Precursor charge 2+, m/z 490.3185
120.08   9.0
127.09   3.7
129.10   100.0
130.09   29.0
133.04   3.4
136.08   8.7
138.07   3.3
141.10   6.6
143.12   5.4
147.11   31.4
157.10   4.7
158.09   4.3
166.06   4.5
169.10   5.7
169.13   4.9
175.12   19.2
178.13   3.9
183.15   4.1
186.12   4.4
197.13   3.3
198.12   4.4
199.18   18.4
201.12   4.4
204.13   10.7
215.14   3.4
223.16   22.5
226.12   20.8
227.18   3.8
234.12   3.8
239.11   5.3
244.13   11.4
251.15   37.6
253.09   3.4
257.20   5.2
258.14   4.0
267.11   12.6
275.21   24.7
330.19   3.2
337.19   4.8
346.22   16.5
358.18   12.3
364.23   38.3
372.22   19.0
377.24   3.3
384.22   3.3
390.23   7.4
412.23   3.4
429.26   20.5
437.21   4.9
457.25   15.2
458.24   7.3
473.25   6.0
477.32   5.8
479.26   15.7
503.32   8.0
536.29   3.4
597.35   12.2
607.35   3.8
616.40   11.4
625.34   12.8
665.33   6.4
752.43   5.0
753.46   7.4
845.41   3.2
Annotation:
147.11 → y1+
275.21 → y2+
390.23 → y3+
503.32 → y4+
616.40 → y5+
753.46 → y6+
377.24 → y6++
227.18 → b2+
364.23 → b3+
477.32 → b4+
129.10 → y1-H2O+
130.09 → y1-NH3+
257.20 → y2-H2O+
372.22 → y3-H2O+
346.22 → b3-H2O+
199.18 → a2+
479.26 → internal-HLID
Likeliest peptide: LLHLIDKK [0.99]
Mods: none | Calculated mass: 978.6226 Da | Mass error: -0.2 ppm | Share of listed intensity explained: 48% | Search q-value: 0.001 | Protein: Regulatory protein (PMI2857, B4EZ97) | Protein positions: 95-102 | Protein's organism: Proteus mirabilis | Observed mass: 978.622 Da | Residues whose order the peaks leave open: none

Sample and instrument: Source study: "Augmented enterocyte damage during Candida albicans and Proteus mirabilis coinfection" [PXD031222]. Organisms in this study: Candida albicans and Proteus mirabilis HI4320. The enzyme used for digestion was trypsin. Instrument of acquisition: Q Exactive HF.